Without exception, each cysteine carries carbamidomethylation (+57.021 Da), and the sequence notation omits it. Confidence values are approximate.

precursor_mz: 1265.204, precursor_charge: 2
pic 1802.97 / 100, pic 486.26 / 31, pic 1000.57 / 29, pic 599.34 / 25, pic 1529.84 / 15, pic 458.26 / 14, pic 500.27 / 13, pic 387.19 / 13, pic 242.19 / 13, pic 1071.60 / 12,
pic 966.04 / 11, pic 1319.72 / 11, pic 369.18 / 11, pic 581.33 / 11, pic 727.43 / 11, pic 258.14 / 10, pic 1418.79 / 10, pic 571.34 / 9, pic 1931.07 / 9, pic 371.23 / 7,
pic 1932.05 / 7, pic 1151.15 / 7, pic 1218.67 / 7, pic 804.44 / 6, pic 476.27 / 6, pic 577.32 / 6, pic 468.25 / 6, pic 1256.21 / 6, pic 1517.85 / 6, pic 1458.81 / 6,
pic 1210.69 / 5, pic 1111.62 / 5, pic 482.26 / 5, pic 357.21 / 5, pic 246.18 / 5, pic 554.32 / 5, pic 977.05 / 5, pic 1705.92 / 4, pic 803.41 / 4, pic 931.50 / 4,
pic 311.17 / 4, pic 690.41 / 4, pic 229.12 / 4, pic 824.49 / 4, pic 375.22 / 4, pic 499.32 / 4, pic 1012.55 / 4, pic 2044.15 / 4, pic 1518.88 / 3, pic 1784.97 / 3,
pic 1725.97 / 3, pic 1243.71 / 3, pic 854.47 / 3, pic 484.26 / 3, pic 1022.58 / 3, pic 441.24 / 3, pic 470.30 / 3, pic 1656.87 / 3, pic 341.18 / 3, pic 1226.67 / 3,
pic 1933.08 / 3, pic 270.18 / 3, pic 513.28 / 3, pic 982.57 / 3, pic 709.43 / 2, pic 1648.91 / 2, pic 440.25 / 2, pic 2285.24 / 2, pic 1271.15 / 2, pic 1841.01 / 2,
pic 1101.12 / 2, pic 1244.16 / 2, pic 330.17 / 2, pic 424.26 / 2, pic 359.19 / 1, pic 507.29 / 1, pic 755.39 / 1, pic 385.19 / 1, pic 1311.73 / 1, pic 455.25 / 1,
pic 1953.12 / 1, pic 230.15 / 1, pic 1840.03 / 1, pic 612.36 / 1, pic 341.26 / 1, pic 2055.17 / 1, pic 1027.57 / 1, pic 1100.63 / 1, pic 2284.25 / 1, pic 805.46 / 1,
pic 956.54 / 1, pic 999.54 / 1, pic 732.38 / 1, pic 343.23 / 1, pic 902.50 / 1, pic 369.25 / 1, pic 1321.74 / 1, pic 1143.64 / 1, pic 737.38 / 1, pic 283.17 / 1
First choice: VETGVLKPGMVVTFAPVNLTTEVK
Est. probability: 99%
Mods: none; Molecular formula: C115H193N27O34S; Explained intensity: 83%; Bond coverage: 20 of 23; Residues whose order the peaks leave open: V1-E2, P16-V17, V23-K24
Labelled peaks: b2 = 229.12, LK internal = 242.19, y2 = 246.18, TGV internal = 258.14, GVL internal = 270.18, PVN internal = 311.17, b3 = 330.17, VLK internal = 341.26, y3-H2O = 357.21, a4 = 359.19, b4-H2O = 369.18, TGVL internal = 371.23, y3 = 375.22, PGMV internal = 385.19, b4 = 387.19, PVNL internal = 424.26, y4-H2O = 458.26, b5-H2O = 468.25, y4 = 476.27, PGMVV internal = 484.26, b5 = 486.26, a6 = 571.34, y5 = 577.32, b6-H2O = 581.33, b6 = 599.34, y6 = 690.41, b7-H2O = 709.43, b7 = 727.43, y7 = 804.44, b8 = 824.49, b17-H2O++ = 854.47, y18++ = 966.04, b19++ = 977.05, y9-H2O = 982.57, y9 = 1000.57, b10 = 1012.55, y19++ = 1022.58, b20++ = 1027.57, y10 = 1071.60, y21++ = 1100.63, y21++ iso1 = 1101.12, b11 = 1111.62, y22++ = 1151.15, b12 = 1210.69, y11 = 1218.67, prec-H2O++ = 1256.21, b13 = 1311.73, y12 = 1319.72, y13 = 1418.79, b14 = 1458.81, y14 = 1517.85, b15 = 1529.84, y15 = 1648.91, y16 = 1705.92, b17 = 1725.97, y17-H2O = 1784.97, y17 = 1802.97, y18 = 1931.07, y19 = 2044.15, b22 = 2284.25, b22 iso1 = 2285.24

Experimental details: Proteolysis: trypsin. The instrument was Q Exactive Plus.